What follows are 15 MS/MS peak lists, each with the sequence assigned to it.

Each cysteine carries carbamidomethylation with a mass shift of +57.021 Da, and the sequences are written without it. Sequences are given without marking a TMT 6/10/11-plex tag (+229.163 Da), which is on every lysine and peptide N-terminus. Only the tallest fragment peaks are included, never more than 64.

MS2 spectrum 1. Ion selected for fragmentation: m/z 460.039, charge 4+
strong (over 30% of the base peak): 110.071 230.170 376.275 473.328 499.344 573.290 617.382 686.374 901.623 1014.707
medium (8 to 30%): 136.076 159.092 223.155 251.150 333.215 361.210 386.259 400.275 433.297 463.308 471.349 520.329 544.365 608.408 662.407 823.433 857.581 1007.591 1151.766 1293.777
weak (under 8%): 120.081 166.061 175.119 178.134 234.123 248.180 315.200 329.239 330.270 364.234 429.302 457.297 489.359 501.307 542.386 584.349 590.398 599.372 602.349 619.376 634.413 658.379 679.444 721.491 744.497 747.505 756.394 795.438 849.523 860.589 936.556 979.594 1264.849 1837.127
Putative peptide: MPDLHLKAPK
Certainty: very high, 99%
Molecular formula: C76[13C]12H148N17[15N]3O19S | Calculated mass: 1836.1264 Da | Taxon: Homo sapiens | Stretches of unproven order: P2-D3
Interpreted peaks: 110.071 [immonium H], 223.155 [internal-LH-CO], 230.170 [tag ion], 251.150 [internal-LH], 333.215 [a1+], 361.210 [b1+], 364.234 [internal-LHL], 376.275 [y1+], 429.302 [internal-KA], 471.349 [internal-LK], 473.328 [y2+], 499.344 [y5-NH3++], 542.386 [internal-LKA], 544.365 [y3+], 573.290 [b3+], 608.408 [internal-HLK], 658.379 [a4+], 679.444 [internal-HLKA], 686.374 [b4+], 721.491 [internal-LHLK], 795.438 [a5+], 823.433 [b5+], 901.623 [y4+], 1014.707 [y5+], 1151.766 [y6+], 1264.849 [y7+], 1293.777 [b7+], 1837.127 [precursor+]

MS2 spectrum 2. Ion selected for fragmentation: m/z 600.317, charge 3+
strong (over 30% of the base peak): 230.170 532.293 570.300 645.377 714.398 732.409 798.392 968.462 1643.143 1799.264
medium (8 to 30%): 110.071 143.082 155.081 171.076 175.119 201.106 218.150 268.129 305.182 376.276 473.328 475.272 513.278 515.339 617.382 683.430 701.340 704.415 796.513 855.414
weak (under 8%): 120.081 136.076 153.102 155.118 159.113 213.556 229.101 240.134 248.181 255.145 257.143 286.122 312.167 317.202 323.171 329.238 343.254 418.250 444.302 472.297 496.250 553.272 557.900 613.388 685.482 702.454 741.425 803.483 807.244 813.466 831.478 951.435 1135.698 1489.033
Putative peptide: STGGISVP[Oxidation]GPMGPSGPR
Certainty: very high, 99%
Molecular formula: C73[13C]4H128N21[15N]O25S | Calculated mass: 1797.9246 Da | Taxon: Homo sapiens | Stretches of unproven order: P13-P16
Interpreted peaks: 143.082 [internal-P[Oxidation]G-CO], 155.081 [internal-GP], 171.076 [internal-P[Oxidation]G], 175.119 [y1+], 201.106 [internal-PM-CO], 229.101 [internal-PM], 230.170 [tag ion], 255.145 [y2-NH3+], 257.143 [y5++], 268.129 [internal-P[Oxidation]GP], 286.122 [internal-GPM], 312.167 [y3-NH3+], 317.202 [b1+], 418.250 [b2+], 475.272 [b3+], 496.250 [y5-NH3+], 513.278 [y5+], 532.293 [b4+], 553.272 [y6-NH3+], 570.300 [y6+], 617.382 [a5+], 645.377 [b5+], 701.340 [y7+], 704.415 [a6+], 714.398 [b6-H2O+], 732.409 [b6+], 798.392 [y8+], 803.483 [a7+], 813.466 [b7-H2O+], 831.478 [b7+], 855.414 [y9+], 951.435 [y10-NH3+], 968.462 [y10+]

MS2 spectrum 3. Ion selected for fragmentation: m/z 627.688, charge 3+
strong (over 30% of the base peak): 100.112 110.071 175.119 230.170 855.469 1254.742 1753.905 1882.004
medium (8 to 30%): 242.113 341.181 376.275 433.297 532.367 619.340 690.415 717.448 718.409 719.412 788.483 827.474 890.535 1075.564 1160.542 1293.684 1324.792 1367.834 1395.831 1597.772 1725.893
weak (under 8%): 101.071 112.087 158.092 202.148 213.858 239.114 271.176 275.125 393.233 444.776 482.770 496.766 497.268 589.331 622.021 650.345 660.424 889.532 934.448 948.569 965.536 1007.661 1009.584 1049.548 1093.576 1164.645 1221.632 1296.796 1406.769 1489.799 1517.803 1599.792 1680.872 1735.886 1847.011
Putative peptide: FGQGVHHTAGQVGK
Certainty: very high, 99%
Molecular formula: C78[13C]8H135N23[15N]2O22 | Calculated mass: 1880.0423 Da | Taxon: Homo sapiens | Stretches of unproven order: F1-G4
Interpreted peaks: 101.071 [immonium Q], 110.071 [immonium H], 230.170 [tag ion], 376.275 [y1+], 433.297 [y2+], 496.766 [b7++], 532.367 [y3+], 619.340 [b4+], 660.424 [y4+], 690.415 [a5+], 717.448 [y5+], 718.409 [b5+], 788.483 [y6+], 827.474 [a6+], 855.469 [b6+], 889.532 [y7+], 1075.564 [b8-H2O+], 1093.576 [b8+], 1221.632 [b10+]

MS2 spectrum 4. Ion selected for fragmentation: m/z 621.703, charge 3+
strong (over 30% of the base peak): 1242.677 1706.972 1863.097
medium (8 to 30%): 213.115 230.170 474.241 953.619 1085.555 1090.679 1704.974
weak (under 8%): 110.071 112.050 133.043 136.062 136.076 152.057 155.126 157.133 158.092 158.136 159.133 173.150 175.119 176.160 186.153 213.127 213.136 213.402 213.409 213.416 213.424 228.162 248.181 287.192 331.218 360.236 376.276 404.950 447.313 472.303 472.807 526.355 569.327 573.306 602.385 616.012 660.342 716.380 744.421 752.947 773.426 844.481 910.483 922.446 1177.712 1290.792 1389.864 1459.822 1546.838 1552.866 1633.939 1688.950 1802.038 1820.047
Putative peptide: EDVSLHGYKK
Certainty: very high, 99%
Molecular formula: C76[13C]12H142N17[15N]3O23 | Calculated mass: 1862.0870 Da | Taxon: Homo sapiens | Stretches of unproven order: G7-K9
Interpreted peaks: 110.071 [immonium H], 136.076 [immonium Y], 230.170 [tag ion], 331.218 [a1+], 376.276 [y1+], 474.241 [b2+], 573.306 [b3+], 602.385 [y6++], 660.342 [b4+], 744.421 [b9++], 752.947 [y9++], 773.426 [b5+], 910.483 [b6+], 953.619 [y4+], 1090.679 [y5+], 1290.792 [y7+], 1389.864 [y8+], 1863.097 [precursor+]

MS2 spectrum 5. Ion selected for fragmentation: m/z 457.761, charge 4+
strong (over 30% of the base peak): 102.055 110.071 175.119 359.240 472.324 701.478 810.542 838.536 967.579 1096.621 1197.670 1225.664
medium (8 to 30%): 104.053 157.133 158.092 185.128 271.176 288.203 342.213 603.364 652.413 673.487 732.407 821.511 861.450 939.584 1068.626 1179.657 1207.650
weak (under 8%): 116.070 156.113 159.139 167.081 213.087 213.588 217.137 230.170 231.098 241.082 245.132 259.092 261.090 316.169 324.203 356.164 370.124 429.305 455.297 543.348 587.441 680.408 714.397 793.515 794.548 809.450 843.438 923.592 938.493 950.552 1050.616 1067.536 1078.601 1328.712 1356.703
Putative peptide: KNHEEEMLALR
Certainty: very high, 99%
Molecular formula: C73[13C]8H136N20[15N]2O23S | Calculated mass: 1827.0078 Da | Taxon: Homo sapiens | Stretches of unproven order: K1-N2
Interpreted peaks: 102.055 [immonium E], 104.053 [immonium M], 110.071 [immonium H], 157.133 [internal-LA-CO], 158.092 [y1-NH3+], 175.119 [y1+], 185.128 [internal-LA], 217.137 [internal-ML-CO], 230.170 [tag ion], 231.098 [internal-EE-CO], 241.082 [internal-EE-H2O], 245.132 [internal-ML], 259.092 [internal-EE], 261.090 [internal-EM], 271.176 [y2-NH3+], 288.203 [y2+], 316.169 [internal-MLA], 342.213 [y3-NH3+], 359.240 [y3+], 455.297 [y4-NH3+], 472.324 [y4+], 603.364 [y5+], 701.478 [b2+], 714.397 [y6-H2O+], 732.407 [y6+], 810.542 [a3+], 821.511 [b3-NH3+], 838.536 [b3+], 843.438 [y7-H2O+], 861.450 [y7+], 950.552 [b4-NH3+], 967.579 [b4+], 1068.626 [a5+], 1078.601 [b5-H2O+], 1096.621 [b5+], 1197.670 [a6+], 1207.650 [b6-H2O+], 1225.664 [b6+], 1328.712 [a7+], 1356.703 [b7+]

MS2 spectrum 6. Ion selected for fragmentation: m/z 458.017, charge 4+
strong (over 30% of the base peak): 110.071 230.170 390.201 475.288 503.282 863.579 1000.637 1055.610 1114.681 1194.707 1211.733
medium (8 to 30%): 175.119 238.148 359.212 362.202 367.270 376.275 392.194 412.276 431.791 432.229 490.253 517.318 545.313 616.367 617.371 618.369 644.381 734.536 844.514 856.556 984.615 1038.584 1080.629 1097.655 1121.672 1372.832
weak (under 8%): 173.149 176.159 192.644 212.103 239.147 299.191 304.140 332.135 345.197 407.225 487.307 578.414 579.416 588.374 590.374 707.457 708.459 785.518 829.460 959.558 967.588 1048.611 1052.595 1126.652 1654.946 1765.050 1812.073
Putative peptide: DSIVHQAGM[Oxidation]LKR
Certainty: high, 90%
Molecular formula: C73[13C]8H139N21[15N]2O22S | Calculated mass: 1828.0395 Da | Taxon: Homo sapiens | Stretches of unproven order: Q6-K11
Interpreted peaks: 110.071 [immonium H], 175.119 [y1+], 230.170 [tag ion], 345.197 [b1+], 432.229 [b2+], 517.318 [a3+], 545.313 [b3+], 644.381 [b4+], 785.518 [y5-CH4SO+], 856.556 [y6-CH4SO+], 984.615 [y7-CH4SO+], 1048.611 [y7+], 1121.672 [y8-CH4SO+], 1654.946 [b11+]

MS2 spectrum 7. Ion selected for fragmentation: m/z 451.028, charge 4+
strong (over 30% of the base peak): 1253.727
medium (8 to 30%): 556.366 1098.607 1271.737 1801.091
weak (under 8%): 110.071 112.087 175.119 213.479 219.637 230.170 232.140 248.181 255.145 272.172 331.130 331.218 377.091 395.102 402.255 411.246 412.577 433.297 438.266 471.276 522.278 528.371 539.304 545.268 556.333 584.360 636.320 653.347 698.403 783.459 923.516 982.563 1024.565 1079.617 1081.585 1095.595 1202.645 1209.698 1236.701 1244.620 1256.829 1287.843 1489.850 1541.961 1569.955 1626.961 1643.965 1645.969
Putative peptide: KGSPAKPSEGR
Certainty: high, 90%
Molecular formula: C70[13C]12H140N19[15N]3O22 | Calculated mass: 1800.0826 Da | Taxon: Homo sapiens | Stretches of unproven order: K1-K6, P7-E9
Interpreted peaks: 112.087 [immonium R-NH3], 175.119 [y1+], 230.170 [tag ion], 232.140 [y2+], 545.268 [y5+], 1256.829 [b6+], 1541.961 [a9+], 1569.955 [b9+], 1801.091 [precursor+]

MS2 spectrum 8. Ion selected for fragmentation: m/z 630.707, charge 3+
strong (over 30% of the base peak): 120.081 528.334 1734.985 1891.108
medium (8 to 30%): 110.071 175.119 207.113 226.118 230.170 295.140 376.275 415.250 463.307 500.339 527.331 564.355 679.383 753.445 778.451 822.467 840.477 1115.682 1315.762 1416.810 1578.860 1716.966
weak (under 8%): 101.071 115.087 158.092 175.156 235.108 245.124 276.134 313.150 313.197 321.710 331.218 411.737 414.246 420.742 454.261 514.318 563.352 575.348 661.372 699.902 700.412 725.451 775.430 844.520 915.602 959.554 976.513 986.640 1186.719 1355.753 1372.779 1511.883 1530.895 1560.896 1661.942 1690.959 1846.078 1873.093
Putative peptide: TNLKAEAETLVSR
Certainty: high, 90%
Molecular formula: C76[13C]8H146N20[15N]2O26 | Calculated mass: 1889.0988 Da | Taxon: Homo sapiens | Stretches of unproven order: N2-K4, L10-S12
Interpreted peaks: 158.092 [y1-NH3+], 175.119 [y1+], 230.170 [tag ion], 245.124 [y2-NH3+], 331.218 [b1+], 575.348 [y5+], 699.902 [b9-H2O++], 775.430 [y7+], 915.602 [b4+], 986.640 [b5+], 1115.682 [b6+], 1186.719 [b7+], 1315.762 [b8+], 1416.810 [b9+], 1511.883 [b10-H2O+]

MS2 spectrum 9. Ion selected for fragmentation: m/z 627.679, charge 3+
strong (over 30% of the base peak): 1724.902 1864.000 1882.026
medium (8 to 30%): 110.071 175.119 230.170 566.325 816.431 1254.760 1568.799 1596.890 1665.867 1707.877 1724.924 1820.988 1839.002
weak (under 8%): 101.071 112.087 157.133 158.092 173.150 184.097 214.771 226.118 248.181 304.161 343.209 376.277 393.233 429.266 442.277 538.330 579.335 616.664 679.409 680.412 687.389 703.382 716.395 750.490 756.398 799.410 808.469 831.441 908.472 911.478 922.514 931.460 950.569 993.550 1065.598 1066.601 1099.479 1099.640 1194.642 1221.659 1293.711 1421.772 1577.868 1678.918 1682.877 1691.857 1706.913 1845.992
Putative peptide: YKAEDEVQRER
Certainty: high, 90%
Molecular formula: C75[13C]8H135N21[15N]2O26 | Calculated mass: 1880.0158 Da | Taxon: Homo sapiens | Stretches of unproven order: A3-E4
Interpreted peaks: 101.071 [immonium Q], 112.087 [immonium R-NH3], 158.092 [y1-NH3+], 175.119 [y1+], 230.170 [tag ion], 304.161 [y2+], 393.233 [b1+], 687.389 [y5+], 750.490 [b2+], 799.410 [y6-NH3+], 816.431 [y6+], 931.460 [y7+], 950.569 [b4+], 1065.598 [b5+], 1194.642 [b6+], 1293.711 [b7+], 1421.772 [b8+], 1577.868 [b9+], 1678.918 [a10+], 1706.913 [b10+]

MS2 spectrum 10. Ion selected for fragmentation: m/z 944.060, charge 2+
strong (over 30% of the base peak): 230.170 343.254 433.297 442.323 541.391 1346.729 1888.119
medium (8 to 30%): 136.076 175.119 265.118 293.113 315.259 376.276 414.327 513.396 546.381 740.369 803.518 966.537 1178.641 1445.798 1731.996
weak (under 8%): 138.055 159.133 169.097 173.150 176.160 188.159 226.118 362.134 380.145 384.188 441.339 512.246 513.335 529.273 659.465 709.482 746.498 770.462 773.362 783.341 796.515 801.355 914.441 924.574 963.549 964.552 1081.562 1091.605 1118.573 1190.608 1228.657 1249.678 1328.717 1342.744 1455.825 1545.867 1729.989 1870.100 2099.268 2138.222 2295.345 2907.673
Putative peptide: LVVPASQCGSLIGK
Certainty: very high, 99%
Molecular formula: C78[13C]8H149N19[15N]2O23S | Calculated mass: 1886.1065 Da | Stretches of unproven order: none
Interpreted peaks: 169.097 [internal-PA], 230.170 [tag ion], 315.259 [a1+], 343.254 [b1+], 376.276 [y1+], 384.188 [internal-PASQ], 414.327 [a2+], 433.297 [y2+], 442.323 [b2+], 513.396 [a3+], 541.391 [b3+], 546.381 [y3+], 659.465 [y4+], 709.482 [b5+], 746.498 [y5+], 796.515 [b6+], 803.518 [y6+], 924.574 [b7+], 963.549 [y7+], 1091.605 [y8+], 1178.641 [y9+], 1228.657 [b10+], 1249.678 [y10+], 1328.717 [y11-H2O+], 1346.729 [y11+], 1445.798 [y12+]

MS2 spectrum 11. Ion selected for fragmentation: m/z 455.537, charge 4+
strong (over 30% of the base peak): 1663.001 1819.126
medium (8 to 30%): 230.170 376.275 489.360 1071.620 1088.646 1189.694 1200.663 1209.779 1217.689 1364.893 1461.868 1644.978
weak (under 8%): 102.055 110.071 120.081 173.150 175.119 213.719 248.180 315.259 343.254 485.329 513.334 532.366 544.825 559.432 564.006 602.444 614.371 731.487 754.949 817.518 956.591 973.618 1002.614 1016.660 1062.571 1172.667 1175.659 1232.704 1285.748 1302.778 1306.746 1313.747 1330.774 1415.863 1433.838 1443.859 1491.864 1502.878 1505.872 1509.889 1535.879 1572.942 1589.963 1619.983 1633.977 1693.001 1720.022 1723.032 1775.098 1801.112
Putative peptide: KTERDELLK
Certainty: very high, 99%
Molecular formula: C72[13C]12H146N17[15N]3O23 | Calculated mass: 1818.1183 Da | Taxon: Homo sapiens | Stretches of unproven order: T2-E3
Interpreted peaks: 102.055 [immonium E], 230.170 [tag ion], 376.275 [y1+], 489.360 [y2+], 544.825 [b5++], 559.432 [a1+], 602.444 [y3+], 731.487 [y4+], 817.518 [b3+], 956.591 [b4-NH3+], 973.618 [b4+], 1002.614 [y6+], 1071.620 [b5-NH3+], 1088.646 [b5+], 1189.694 [a6+], 1200.663 [b6-NH3+], 1217.689 [b6+], 1232.704 [y8+], 1302.778 [a7+], 1313.747 [b7-NH3+], 1330.774 [b7+], 1415.863 [a8+], 1443.859 [b8+], 1819.126 [precursor+]

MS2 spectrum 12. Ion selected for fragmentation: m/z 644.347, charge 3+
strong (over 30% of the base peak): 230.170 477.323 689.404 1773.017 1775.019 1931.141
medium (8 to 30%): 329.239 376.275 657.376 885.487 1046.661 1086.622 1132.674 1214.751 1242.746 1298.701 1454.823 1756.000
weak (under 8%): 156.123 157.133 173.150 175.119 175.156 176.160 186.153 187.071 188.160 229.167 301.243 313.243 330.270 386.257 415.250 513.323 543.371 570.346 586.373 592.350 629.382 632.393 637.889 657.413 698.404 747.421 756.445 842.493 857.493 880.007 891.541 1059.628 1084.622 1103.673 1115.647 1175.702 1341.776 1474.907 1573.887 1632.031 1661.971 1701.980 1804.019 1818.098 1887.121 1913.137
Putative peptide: VPSGQNADVQKTDN
Certainty: high, 90%
Molecular formula: C75[13C]8H137N21[15N]2O29 | Calculated mass: 1930.0162 Da | Taxon: Homo sapiens | Stretches of unproven order: P2-S3, N6-N14
Interpreted peaks: 230.170 [tag ion], 301.243 [a1+], 329.239 [b1+], 513.323 [b3+], 570.346 [b4+], 698.404 [b5+]

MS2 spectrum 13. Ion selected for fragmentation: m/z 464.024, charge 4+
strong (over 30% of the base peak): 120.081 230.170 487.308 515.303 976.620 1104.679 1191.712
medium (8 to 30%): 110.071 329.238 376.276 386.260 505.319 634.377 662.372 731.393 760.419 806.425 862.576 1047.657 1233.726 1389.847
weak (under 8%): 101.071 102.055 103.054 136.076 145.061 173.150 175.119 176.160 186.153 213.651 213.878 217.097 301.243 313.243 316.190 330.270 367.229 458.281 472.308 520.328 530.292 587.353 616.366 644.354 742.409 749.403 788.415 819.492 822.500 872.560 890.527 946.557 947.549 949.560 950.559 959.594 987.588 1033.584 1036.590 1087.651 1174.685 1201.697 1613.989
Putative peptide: VGEFSGANKEK
Certainty: very high, 99%
Molecular formula: C74[13C]12H140N17[15N]3O24 | Calculated mass: 1852.0663 Da | Taxon: Homo sapiens | Stretches of unproven order: none
Interpreted peaks: 102.055 [immonium E], 120.081 [immonium F], 145.061 [internal-SG], 230.170 [tag ion], 301.243 [a1+], 329.238 [b1+], 376.276 [y1+], 386.260 [b2+], 472.308 [internal-NK], 487.308 [a3+], 505.319 [y2+], 515.303 [b3+], 587.353 [y7-H2O++], 634.377 [a4+], 662.372 [b4+], 731.393 [b5-H2O+], 749.403 [b5+], 788.415 [b6-H2O+], 806.425 [b6+], 862.576 [y3+], 959.594 [y4-NH3+], 976.620 [y4+], 1047.657 [y5+], 1087.651 [y6-NH3+], 1104.679 [y6+], 1174.685 [y7-NH3+], 1191.712 [y7+]

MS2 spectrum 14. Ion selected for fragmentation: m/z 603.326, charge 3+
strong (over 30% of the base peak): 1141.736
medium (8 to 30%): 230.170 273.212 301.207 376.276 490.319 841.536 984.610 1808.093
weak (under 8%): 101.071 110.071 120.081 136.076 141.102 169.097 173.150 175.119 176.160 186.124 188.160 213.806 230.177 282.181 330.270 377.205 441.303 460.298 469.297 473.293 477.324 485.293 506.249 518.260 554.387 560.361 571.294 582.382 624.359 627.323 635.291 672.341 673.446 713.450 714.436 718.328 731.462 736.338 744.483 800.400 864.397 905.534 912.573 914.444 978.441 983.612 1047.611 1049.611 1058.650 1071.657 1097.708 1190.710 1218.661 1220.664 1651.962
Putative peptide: M[Oxidation]EETQNVQLNK
Certainty: high, 90%
Molecular formula: C70[13C]8H132N18[15N]2O26S | Calculated mass: 1806.9551 Da | Taxon: Homo sapiens | Stretches of unproven order: Q8-L9
Interpreted peaks: 101.071 [immonium Q], 230.170 [tag ion], 376.276 [y1+], 377.205 [b1+], 473.293 [y2-NH3+], 490.319 [y2+], 506.249 [b2+], 571.294 [b3-CH4SO+], 635.291 [b3+], 672.341 [b4-CH4SO+], 713.450 [y4-H2O+], 714.436 [y4-NH3+], 718.328 [b4-H2O+], 731.462 [y4+], 736.338 [b4+], 800.400 [b5-CH4SO+], 864.397 [b5+], 914.444 [b6-CH4SO+], 978.441 [b6+]

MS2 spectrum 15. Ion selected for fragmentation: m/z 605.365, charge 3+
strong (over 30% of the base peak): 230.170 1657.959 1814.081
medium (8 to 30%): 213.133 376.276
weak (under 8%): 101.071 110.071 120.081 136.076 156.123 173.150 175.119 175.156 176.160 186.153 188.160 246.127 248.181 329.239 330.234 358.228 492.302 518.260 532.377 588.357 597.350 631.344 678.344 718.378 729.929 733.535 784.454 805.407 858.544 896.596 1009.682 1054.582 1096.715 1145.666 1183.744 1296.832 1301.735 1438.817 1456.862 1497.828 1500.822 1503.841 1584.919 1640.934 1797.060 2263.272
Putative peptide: QCLSSLYKK
Certainty: high, 90%
Molecular formula: C73[13C]12H143N16[15N]3O21S | Calculated mass: 1813.0740 Da | Taxon: Homo sapiens | Stretches of unproven order: none
Interpreted peaks: 101.071 [immonium Q], 136.076 [immonium Y], 230.170 [tag ion], 330.234 [a1+], 358.228 [b1+], 376.276 [y1+], 518.260 [b2+], 631.344 [b3+], 718.378 [b4+], 733.535 [y2+], 805.407 [b5+], 896.596 [y3+], 1009.682 [y4+], 1096.715 [y5+], 1183.744 [y6+], 1296.832 [y7+], 1438.817 [b8+], 1456.862 [y8+], 1814.081 [precursor+]

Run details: The biological material was derived from Homo sapiens. Digested with trypsin. Recorded on Q Exactive HF-X. Charge deconvolution was applied to those fragments whose charge was readable.